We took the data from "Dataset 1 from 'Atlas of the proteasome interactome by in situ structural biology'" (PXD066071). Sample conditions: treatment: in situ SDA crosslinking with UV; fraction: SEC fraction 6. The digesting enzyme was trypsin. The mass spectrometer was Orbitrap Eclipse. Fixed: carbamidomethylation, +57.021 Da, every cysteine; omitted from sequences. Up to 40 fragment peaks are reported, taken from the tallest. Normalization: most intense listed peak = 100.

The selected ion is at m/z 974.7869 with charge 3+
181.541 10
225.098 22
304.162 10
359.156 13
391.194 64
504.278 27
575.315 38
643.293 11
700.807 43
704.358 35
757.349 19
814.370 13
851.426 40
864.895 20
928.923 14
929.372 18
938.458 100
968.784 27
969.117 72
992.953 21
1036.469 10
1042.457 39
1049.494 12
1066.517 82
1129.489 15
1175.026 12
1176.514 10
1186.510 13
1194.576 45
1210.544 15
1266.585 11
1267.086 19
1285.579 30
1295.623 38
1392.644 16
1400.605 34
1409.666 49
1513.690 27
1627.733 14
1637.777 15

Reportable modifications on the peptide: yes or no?
None to report.

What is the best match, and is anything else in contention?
{"SHPGFGCWLSGVDINTQQSFEALSER": "confident"}

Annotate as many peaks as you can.
y2 (304.162); y3 (391.194); y4 (504.278); y5 (575.315); y6 (704.358); y7 (851.426); y8 (938.458); y9 (1066.517); y10 (1194.576); y11 (1295.623); y12 (1409.666); y14 (1637.777); b2 (225.098); b8 (929.372); b9 (1042.457); b10 (1129.489); b11 (1186.510); b12 (1285.579); b12²⁺ (643.293); b13 (1400.605); b13²⁺ (700.807); b14 (1513.690); b14²⁺ (757.349); b15 (1627.733); b15²⁺ (814.370); b16²⁺ (864.895); b17²⁺ (928.923); b18²⁺ (992.953); b19²⁺ (1036.469); b23²⁺ (1266.585); y9-NH3 (1049.494); y12-NH3 (1392.644); parent-H2O³⁺ (968.784); parent-NH3³⁺ (969.117); internal SGVD (359.156); b23²⁺ isotope (1267.086)

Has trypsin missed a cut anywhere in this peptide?
Missed sites: 0.